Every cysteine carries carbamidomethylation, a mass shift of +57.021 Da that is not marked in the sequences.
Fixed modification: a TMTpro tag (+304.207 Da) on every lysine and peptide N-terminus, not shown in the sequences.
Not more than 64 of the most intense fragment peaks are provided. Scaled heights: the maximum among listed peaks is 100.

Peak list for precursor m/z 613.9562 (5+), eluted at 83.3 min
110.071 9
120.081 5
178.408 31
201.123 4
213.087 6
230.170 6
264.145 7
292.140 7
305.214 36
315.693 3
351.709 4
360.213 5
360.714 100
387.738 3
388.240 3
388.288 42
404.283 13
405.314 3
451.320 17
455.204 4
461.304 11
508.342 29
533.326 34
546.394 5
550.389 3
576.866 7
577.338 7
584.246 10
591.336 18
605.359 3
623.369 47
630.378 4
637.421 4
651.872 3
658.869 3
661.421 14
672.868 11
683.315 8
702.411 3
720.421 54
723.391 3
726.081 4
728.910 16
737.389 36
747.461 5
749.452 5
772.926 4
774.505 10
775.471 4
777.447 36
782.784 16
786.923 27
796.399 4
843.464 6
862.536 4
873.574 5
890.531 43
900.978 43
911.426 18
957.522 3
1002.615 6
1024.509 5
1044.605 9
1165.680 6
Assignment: VEPFLPGHYEVLDLKPN[+0.9840]GK (very likely)
Monoisotopic mass: 3064.7419 Da; Precursor mass error: +0.9 ppm; Matched intensity: 76%; Cleavages seen: 17 of 18; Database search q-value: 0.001; From protein: Asparagine synthetase [glutamine-hydrolyzing] (ASNS, P08243); Precursor neutral mass: 3064.745 Da
Fragment annotation: Imm-H at 110.07, Imm-F at 120.08, internal PN[+0.9840] at 213.09, internal PGH at 292.14, cleaved tag at 305.21, y4++ at 360.71, b1 at 404.28, y1 at 451.32, internal PGHY at 455.20, y2 at 508.34, b2 at 533.33, internal LK at 546.39, y5++ at 576.87, internal PGHYE at 584.25, b8++ at 591.34, y3-H2O at 605.36, y3 at 623.37, b3 at 630.38, internal DLK at 661.42, b9++ at 672.87, internal PGHYEV at 683.32, y4-H2O at 702.41, y4 at 720.42, y14+++ at 726.08, b10++ at 737.39, y8++ at 747.46, a4 at 749.45, internal LDLK at 774.51, b4 at 777.45, b15+++ at 782.78, b11++ at 786.92, b12++ at 843.46, a5 at 862.54, b5 at 890.53, b13++ at 900.98, b14++ at 957.52, b7 at 1044.61

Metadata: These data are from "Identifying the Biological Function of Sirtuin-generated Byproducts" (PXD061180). The sample under study is from Homo sapiens. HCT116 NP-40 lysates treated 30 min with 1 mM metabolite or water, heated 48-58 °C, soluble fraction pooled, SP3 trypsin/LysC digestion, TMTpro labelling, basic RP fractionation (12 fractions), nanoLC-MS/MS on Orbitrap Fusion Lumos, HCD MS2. Conditions of this sample: strain: HCT116; material: cell lysate; extract: soluble fraction after 48-58 °C heat gradient; multiplexed treatments: water control, O-acetyl-ADP-ribose, ADP-ribose, nicotinamide, NAD, AMP (1 mM each). Protease: trypsin. Acquisition: HCD on Orbitrap Fusion Lumos.